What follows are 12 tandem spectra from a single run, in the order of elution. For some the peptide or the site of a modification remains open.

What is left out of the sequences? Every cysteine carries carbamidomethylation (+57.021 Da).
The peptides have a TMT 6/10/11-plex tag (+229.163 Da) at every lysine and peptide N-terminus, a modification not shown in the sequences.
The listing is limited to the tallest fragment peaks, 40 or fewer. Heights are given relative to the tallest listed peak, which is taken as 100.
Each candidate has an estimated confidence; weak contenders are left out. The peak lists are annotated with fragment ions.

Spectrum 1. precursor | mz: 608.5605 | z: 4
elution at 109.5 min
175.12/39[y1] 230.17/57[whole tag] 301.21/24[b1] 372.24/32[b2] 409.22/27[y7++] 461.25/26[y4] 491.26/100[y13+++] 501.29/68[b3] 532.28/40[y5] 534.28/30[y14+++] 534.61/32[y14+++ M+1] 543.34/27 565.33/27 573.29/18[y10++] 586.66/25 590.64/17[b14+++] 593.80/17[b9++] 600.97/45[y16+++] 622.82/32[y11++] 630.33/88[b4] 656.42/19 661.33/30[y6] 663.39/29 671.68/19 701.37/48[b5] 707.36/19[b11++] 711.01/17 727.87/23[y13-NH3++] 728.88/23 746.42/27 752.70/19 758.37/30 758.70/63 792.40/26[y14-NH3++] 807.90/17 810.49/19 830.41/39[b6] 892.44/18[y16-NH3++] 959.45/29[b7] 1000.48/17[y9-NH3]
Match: AAEEAEEARVQAEREAAQSR as its M+1 isotope - 0.99
Modified residues: only the fixed ones; Formula: C95[13C]4H165N32[15N]O38; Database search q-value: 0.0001; Protein: Plectin (PLEC, Q15149); Taxon: Homo sapiens; Residues whose order the peaks leave open: A8-R9, A12-E13, A17-S19

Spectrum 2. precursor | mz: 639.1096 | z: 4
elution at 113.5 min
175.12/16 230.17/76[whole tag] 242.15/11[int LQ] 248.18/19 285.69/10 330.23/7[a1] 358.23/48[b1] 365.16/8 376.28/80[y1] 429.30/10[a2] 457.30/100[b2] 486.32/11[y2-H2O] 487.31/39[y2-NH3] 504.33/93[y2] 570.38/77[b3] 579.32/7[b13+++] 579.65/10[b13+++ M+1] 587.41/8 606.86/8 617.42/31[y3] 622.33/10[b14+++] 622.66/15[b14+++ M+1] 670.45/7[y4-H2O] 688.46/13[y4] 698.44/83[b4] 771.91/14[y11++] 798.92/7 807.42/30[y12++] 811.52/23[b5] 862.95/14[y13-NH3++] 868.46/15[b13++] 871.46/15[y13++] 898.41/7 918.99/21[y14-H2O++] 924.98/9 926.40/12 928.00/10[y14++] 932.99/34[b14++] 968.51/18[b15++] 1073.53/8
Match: QVLQLQASHRESEEALQK as its M+1 isotope - 0.99
Modified residues: only the fixed ones; Formula: C104[13C]8H188N30[15N]2O35; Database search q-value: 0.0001; Protein: Ribosome-binding protein 1 (RRBP1, Q9P2E9); Taxon: Homo sapiens; Residues whose order the peaks leave open: S8-E13

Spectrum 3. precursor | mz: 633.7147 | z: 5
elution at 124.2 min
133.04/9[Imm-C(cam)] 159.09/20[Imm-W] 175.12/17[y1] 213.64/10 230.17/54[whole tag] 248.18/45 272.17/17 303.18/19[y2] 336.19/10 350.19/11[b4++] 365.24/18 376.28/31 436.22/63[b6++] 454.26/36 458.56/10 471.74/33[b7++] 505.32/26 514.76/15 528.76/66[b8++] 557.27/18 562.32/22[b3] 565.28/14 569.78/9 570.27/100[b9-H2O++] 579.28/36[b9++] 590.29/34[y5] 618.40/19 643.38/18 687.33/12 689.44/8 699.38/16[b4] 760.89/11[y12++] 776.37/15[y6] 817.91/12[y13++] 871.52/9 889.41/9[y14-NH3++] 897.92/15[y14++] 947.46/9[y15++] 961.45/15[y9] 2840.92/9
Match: FNAHGDANTIVCNSKDGGAWGTEQR as its M+1 isotope - 0.99
Modified residues: only the fixed ones; Formula: C128[13C]8H209N39[15N]2O44S; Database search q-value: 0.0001; Protein: Galectin-1 (LGALS1, P09382); Taxon: Homo sapiens; Residues whose order the peaks leave open: F1-A3, G5-D6, S14-D16, G17-A19, G21-E23

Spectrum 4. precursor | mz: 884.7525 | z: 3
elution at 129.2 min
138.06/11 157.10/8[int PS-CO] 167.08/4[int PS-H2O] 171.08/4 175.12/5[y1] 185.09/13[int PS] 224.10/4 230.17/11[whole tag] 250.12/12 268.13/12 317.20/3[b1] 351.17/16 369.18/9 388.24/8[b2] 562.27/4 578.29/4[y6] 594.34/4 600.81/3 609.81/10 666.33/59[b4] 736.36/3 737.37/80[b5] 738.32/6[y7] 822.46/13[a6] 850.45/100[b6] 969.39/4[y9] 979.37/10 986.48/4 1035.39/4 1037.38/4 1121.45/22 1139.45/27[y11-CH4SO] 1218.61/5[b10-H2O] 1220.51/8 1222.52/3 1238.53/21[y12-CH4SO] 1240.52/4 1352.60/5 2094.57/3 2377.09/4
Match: SAYDALPSTTIVSM(ox)ACCASGSTR as its M+1 isotope - 0.90
Modified residues: oxidation on M14; Formula: C105[13C]4H180N29[15N]O40S3; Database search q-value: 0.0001; Protein: Glycogen debranching enzyme (AGL, P35573); Taxon: Homo sapiens; Residues whose order the peaks leave open: Y3-D4, P7-M14, A15-C16, A18-T22

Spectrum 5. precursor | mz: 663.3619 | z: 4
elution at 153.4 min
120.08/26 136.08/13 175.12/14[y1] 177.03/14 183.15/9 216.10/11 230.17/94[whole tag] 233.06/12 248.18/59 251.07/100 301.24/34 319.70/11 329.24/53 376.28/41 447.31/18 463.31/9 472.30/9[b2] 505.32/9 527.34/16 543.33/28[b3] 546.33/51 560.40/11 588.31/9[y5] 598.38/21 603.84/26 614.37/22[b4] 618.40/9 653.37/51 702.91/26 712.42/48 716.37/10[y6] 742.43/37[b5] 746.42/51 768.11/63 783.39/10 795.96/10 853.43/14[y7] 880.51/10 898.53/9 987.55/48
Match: ELAAQLALSQAQ(deam)LEVHQGEVQR as its M+2 isotope - 0.40; else ELAAQLALSQ(deam)AQLEVHQGEVQR as its M+2 isotope - 0.40; else ELAAQLALSQAQLEVHQGEVQR as its M+3 isotope - 0.10
Either deamidation, or the instrument picked a heavier isotope.
Protein: FYVE and coiled-coil domain-containing protein 1 (FYCO1, Q9BQS8); Taxon: Homo sapiens

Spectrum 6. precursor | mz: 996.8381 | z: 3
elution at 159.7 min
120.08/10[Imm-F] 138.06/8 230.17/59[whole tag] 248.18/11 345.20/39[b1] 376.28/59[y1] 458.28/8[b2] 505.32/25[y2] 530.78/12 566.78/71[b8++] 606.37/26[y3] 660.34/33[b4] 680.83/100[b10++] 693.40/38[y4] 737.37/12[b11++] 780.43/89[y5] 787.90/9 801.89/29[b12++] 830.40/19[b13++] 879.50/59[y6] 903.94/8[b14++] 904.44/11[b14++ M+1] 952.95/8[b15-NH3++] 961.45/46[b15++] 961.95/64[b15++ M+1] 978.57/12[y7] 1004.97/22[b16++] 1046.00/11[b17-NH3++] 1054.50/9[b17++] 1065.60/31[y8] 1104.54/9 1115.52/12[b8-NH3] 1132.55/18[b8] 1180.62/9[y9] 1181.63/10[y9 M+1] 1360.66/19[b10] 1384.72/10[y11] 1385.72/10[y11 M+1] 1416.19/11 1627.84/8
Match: DLSDRSNDIDLEGFDSVVSSTEK as its M+2 isotope - 0.99
Modified residues: only the fixed ones; Formula: C120[13C]8H206N30[15N]2O49; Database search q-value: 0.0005; Protein: SH3 domain-containing kinase-binding protein 1 (SH3KBP1, Q96B97); Taxon: Homo sapiens; Residues whose order the peaks leave open: S3-D4, R5-D8, I9-D10

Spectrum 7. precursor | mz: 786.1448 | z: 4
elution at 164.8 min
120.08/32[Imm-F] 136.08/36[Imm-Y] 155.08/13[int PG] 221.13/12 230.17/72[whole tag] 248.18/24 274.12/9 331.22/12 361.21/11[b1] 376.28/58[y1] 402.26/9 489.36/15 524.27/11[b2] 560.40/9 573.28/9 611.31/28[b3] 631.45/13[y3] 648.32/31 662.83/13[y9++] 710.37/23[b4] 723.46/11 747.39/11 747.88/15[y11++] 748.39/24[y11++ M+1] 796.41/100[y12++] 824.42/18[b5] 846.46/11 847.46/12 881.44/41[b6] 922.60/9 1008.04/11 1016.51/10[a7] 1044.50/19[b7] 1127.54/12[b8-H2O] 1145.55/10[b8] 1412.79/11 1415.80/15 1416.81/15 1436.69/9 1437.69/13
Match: MYSVNGYTFGSLPGLSMCAEDRVK as its M+1 isotope - 0.99
Modified residues: only the fixed ones; Formula: C132[13C]8H220N32[15N]2O41S3; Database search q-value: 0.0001; Protein: Ceruloplasmin (CP, P00450); Taxon: Homo sapiens; Residues whose order the peaks leave open: F9-L12, G14-L15, S16-D21, R22-V23

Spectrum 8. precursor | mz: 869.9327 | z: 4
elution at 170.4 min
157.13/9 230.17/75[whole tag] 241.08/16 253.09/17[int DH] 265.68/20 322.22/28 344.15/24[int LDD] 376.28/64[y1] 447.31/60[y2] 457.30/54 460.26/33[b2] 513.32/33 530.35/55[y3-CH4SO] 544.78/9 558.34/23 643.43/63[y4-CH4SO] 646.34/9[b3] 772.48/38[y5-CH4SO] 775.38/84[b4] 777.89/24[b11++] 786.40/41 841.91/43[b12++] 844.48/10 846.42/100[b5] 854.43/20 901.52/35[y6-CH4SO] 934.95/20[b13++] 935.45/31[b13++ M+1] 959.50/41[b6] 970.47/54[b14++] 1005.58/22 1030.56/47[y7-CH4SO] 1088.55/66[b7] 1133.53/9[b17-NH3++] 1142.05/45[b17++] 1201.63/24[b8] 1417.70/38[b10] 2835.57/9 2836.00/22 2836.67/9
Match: TEWEALELTDHQWALDDVEEELM(ox)AK as its M+1 isotope - 0.99
Modified residues: oxidation on M23; Formula: C148[13C]8H237N33[15N]2O52S; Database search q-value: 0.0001; Protein: ER membrane protein complex subunit 3 (EMC3, Q9P0I2); Taxon: Homo sapiens; Residues whose order the peaks leave open: T1-E2, T9-D10, L15-D17, V18-M23

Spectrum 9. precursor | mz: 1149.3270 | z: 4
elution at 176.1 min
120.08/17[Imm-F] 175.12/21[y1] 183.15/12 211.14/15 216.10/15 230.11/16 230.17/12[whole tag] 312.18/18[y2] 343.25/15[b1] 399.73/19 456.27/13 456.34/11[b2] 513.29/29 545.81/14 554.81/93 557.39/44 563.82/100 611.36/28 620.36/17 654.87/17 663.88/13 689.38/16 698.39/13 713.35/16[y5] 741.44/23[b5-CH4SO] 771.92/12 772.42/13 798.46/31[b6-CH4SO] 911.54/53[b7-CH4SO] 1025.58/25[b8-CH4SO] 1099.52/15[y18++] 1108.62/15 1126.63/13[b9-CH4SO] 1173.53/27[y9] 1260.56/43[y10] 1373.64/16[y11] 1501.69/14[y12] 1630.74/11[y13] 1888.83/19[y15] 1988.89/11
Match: LLM(ox)SDGLNTLSSFMLATQLNPLVEEEQLSSNCVCQIHR as its M+1 isotope - 0.60; else LLMSDGLNTLSSFM(ox)LATQLNPLVEEEQLSSNCVCQIHR as its M+1 isotope - 0.25
The peaks do not settle the modification site.
Protein: Replication protein A 70 kDa DNA-binding subunit (RPA1, P27694); Taxon: Homo sapiens

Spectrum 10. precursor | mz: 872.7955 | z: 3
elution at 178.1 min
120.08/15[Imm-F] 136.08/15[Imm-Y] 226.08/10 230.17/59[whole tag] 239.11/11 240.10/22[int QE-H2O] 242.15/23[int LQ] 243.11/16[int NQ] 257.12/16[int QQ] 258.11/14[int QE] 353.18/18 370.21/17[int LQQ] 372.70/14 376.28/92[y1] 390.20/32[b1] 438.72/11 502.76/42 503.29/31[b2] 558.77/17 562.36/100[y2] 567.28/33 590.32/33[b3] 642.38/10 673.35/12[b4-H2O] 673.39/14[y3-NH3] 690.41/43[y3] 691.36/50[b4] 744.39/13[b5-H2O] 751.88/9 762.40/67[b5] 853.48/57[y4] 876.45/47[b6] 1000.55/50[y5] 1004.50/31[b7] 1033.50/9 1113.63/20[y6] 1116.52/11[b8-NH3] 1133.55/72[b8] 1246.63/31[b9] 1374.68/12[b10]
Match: CLSTANQELQQLFYQWK as its M+1 isotope - 0.99
Modified residues: only the fixed ones; Formula: C113[13C]8H185N27[15N]2O33S; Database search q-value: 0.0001; Protein: Unconventional myosin-Ia (MYO1A, Q9UBC5); Taxon: Homo sapiens; Residues whose order the peaks leave open: none

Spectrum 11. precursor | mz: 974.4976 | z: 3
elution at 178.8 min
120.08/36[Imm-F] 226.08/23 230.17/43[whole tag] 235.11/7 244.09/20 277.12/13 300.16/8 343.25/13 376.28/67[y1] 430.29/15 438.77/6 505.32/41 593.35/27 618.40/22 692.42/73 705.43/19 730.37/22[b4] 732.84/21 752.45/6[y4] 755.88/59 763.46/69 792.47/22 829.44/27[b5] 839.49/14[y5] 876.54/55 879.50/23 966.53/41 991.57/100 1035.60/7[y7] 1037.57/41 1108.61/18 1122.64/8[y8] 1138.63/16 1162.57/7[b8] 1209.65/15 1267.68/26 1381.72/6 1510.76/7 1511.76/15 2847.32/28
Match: NWAEVFGEGNM(ox)FAVSPVSTFQK as its M+2 isotope - 0.80; else NWAEVFGEGNMFAVSP(ox)VSTFQK as its M+2 isotope - 0.10
The peaks do not settle the modification site.
Protein: Ubiquitin carboxyl-terminal hydrolase 24 (USP24, Q9UPU5); Taxon: Homo sapiens

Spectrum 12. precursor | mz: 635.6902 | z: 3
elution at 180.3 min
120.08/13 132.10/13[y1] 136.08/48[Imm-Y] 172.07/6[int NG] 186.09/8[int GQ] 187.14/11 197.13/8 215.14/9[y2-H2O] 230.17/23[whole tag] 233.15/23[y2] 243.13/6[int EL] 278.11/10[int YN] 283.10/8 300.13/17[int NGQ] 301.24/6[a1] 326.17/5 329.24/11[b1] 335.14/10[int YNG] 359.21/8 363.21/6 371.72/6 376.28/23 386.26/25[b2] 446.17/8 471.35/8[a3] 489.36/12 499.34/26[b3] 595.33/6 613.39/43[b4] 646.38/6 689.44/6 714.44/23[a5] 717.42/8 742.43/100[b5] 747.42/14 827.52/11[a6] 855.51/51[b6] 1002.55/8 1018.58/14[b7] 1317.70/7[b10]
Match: VGLNELYNGQILETI - 0.99
Modified residues: only the fixed ones; Formula: C83[13C]4H142N19[15N]O27; Precursor mass error: +1.6 ppm; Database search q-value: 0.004; Protein: Periostin (POSTN, Q15063); Taxon: Homo sapiens; Termini: one end was not made by the enzyme; Residues whose order the peaks leave open: N8-Q10, I11-E13

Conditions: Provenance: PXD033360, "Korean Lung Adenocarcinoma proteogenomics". Taxonomy: Homo sapiens. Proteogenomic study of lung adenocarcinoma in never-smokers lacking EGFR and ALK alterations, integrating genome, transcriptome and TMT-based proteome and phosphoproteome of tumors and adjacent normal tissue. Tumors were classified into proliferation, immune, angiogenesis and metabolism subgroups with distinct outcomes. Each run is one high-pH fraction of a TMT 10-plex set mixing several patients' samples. The sample: material: lung tissue; clinical group: never-smoker lung adenocarcinoma without EGFR or ALK alteration; extract: tryptic peptides, high-pH reversed-phase fraction, global proteome; fraction: 19. Protein cleavage by trypsin. Setup: Q Exactive, HCD.